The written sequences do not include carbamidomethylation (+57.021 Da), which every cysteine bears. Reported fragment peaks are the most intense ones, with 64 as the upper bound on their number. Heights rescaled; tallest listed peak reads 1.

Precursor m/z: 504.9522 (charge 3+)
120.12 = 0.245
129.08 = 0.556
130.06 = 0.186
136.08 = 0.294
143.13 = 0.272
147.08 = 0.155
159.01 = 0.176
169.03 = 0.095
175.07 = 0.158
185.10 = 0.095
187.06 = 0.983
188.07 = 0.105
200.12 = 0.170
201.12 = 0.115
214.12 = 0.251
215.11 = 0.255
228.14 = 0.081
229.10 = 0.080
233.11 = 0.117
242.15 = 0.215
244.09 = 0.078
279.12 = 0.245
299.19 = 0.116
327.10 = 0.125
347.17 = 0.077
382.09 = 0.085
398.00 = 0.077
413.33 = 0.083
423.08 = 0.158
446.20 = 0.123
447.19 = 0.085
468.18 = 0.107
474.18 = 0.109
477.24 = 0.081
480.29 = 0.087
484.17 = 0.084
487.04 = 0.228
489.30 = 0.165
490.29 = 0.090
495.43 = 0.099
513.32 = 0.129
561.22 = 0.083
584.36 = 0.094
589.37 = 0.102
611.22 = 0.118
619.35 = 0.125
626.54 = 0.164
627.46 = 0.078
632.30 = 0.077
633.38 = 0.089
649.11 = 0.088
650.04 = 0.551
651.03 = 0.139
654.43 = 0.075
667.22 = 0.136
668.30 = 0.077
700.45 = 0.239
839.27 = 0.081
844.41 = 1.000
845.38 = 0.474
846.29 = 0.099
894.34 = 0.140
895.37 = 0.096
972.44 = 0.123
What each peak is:
* 175.07 = y1 +R
* 347.17 = y3 +TA
* 446.20 = y4 +V
* 561.22 = y5 +D
* 844.41 = y8 +PSV
* 423.08 = y8 2+
* 972.44 = y9 +K
* 487.04 = y9 2+
* 650.04 = y13 2+
* 215.11 = b2 +DV
* 228.14 = y2-H2O
* 187.06 = a2
* 244.09 = a3
* 845.38 = y8 iso1
Candidate peptides: {"DVGGVLKPSVDVTAR": 0.99}
Theoretical neutral mass: 1511.8308 Da
Precursor mass error: +2.6 ppm
Bond coverage: 7 of 14
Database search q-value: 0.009
Protein: C2 domain-containing protein (A0A913YG55)
Protein positions: 1644-1658
Protein's organism: Exaiptasia diaphana
Neutral mass: 1511.835 Da
Residues whose order the peaks leave open: D1-V2, G3-L6, P8-V10, T13-A14

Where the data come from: Material from Exaiptasia diaphana was analysed. The sample: material: host tissue fraction (symbionts removed). Proteins were digested with trypsin. Which instrument and fragmentation? Orbitrap Fusion Lumos and HCD. Fragment masses are of low resolution, good to about 0.5 m/z.